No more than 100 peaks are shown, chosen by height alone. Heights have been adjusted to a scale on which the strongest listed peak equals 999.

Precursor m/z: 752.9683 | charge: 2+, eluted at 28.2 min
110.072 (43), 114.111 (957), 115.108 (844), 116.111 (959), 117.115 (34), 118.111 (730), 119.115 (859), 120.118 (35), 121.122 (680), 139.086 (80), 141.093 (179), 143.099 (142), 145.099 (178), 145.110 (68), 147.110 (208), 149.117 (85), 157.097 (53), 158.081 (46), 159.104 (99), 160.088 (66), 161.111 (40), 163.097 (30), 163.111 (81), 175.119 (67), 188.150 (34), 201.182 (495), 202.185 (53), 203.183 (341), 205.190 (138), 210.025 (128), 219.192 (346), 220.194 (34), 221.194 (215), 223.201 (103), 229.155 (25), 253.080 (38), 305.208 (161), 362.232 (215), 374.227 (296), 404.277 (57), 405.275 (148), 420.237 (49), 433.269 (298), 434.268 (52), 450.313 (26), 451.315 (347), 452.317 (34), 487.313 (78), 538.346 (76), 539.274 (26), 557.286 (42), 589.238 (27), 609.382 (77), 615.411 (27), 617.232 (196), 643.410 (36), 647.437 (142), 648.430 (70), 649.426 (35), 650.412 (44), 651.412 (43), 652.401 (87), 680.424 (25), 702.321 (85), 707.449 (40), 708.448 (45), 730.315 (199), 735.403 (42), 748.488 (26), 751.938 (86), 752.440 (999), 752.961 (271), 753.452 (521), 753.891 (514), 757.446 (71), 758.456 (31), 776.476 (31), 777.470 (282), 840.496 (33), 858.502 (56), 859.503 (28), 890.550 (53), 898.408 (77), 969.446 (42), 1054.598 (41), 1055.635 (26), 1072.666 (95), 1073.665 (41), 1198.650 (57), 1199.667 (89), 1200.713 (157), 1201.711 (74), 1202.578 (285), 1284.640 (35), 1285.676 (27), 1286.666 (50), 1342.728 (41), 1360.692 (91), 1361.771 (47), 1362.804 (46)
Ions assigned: 451.315 y1, 647.437 y3, 748.488 y4, 1072.666 y7, 362.232 b1, 433.269 b2, 643.410 b4, 757.446 b5, 858.502 b6, 1054.598 b8, 1055.635 y7-17, 840.496 b6-18, 405.275 a2, 615.411 a4, 752.961 prec^2, 114.111 reporter ion, 115.108 reporter ion, 116.111 reporter ion, 117.115 reporter ion, 118.111 reporter ion, 119.115 reporter ion, 120.118 reporter ion, 121.122 reporter ion, 452.317 y1 isotope, 758.456 b5 isotope, 859.503 b6 isotope, 1073.665 y7 isotope
Interpretation: (itraq8)-GAPLNTPVK(itraq8), probability 99%
Theoretical neutral mass: 1503.9234 Da | Precursor mass error: -0.9 ppm | Matched intensity: 44% | Bonds covered: 6 of 8 | Precursor neutral mass: 1503.922 Da

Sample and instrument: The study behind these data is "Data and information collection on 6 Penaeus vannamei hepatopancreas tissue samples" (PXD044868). Source organism: Penaeus vannamei. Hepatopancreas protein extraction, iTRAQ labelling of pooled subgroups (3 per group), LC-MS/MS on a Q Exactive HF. Sample conditions: material: hepatopancreas; treatment: white spot syndrome virus infection; time: 12 h post infection. Proteins were cut into peptides with trypsin. Spectra were acquired on Q Exactive HF.